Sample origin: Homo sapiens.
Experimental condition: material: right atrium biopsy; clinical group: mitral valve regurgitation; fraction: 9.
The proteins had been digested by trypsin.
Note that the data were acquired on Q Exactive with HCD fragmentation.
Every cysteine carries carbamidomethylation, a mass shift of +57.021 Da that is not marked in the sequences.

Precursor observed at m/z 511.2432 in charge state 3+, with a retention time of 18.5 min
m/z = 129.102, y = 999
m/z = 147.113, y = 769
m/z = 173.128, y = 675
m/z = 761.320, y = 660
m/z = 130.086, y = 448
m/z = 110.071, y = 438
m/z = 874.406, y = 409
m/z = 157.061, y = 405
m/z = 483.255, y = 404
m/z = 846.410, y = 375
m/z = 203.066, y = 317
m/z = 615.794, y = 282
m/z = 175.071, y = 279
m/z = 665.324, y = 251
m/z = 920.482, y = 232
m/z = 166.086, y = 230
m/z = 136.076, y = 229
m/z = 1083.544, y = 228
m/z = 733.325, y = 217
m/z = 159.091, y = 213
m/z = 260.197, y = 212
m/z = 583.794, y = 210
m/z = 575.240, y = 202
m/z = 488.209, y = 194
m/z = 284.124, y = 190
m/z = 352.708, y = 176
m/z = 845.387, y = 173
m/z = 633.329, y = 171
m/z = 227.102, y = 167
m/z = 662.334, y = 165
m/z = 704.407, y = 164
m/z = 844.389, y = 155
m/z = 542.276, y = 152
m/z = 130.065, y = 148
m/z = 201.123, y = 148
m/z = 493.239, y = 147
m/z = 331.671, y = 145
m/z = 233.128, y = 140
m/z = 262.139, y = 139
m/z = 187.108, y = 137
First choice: SDVM(+15.99)YTDWKKDK (0.99)
Formula: C67H102N16O23S; Monoisotopic mass: 1530.7024 Da; Share of listed intensity explained: 49%; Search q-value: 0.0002; Precursor neutral mass: 1530.708 Da
Explained peaks:
m/z 129.102: y1-H2O
m/z 147.113: y1
m/z 130.086: y1-NH3
m/z 203.066: b2
m/z 615.794: y9^2
m/z 175.071: a2
m/z 665.324: y10^2
m/z 920.482: y7
m/z 136.076: immonium Y
m/z 1083.544: y8
m/z 159.091: immonium W
m/z 583.794: y9-CH4SO^2
m/z 284.124: b3-H2O
m/z 352.708: y5^2
m/z 633.329: y10-CH4SO^2
m/z 704.407: y5
m/z 542.276: y8^2
m/z 262.139: y2
m/z 187.108: y3-NH3^2